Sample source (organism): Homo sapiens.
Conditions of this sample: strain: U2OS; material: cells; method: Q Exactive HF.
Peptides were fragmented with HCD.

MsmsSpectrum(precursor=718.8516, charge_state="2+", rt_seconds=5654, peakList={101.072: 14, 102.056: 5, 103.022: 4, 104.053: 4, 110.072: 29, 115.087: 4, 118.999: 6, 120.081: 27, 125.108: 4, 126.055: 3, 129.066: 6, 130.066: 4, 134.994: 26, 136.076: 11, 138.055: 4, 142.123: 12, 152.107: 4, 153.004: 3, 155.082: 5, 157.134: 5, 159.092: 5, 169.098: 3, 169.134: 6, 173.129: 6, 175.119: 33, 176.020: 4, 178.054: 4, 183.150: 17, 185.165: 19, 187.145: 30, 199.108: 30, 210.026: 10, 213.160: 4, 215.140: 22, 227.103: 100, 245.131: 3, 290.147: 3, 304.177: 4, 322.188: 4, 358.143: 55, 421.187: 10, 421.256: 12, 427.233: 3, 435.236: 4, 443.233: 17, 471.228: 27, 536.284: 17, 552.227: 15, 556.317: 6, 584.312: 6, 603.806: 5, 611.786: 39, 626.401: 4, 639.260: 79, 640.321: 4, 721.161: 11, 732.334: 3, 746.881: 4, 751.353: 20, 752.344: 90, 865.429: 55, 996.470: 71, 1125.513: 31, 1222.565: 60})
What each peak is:
227.103 → internal PE
752.344 → y6
639.260 → y5
996.470 → y8
1222.565 → y10
358.143 → internal PEM
865.429 → y7
611.786 → y10++
175.119 → y1
1125.513 → y9
187.145 → a2
199.108 → internal TP
471.228 → internal PEMI
215.140 → b2
552.227 → y4
421.187 → y3
584.312 → internal PEMIL
102.056 → immonium E
104.053 → immonium M
245.131 → internal MI
290.147 → y2
Top candidate: LTPEMILSMMDR
P(correct): 0.99
Runners-up: none found
PTMs: none | Molecular formula: C60H105N15O19S3 | Mass error: +0.9 ppm | Intensity explained: 68% | Cleavages seen: 10 of 11 | From protein: Transcriptional repressor CTCF (CTCF, P49711) | Protein positions: 716-727 | Measured neutral mass: 1435.689 Da | Residues the ladder does not order: L1-T2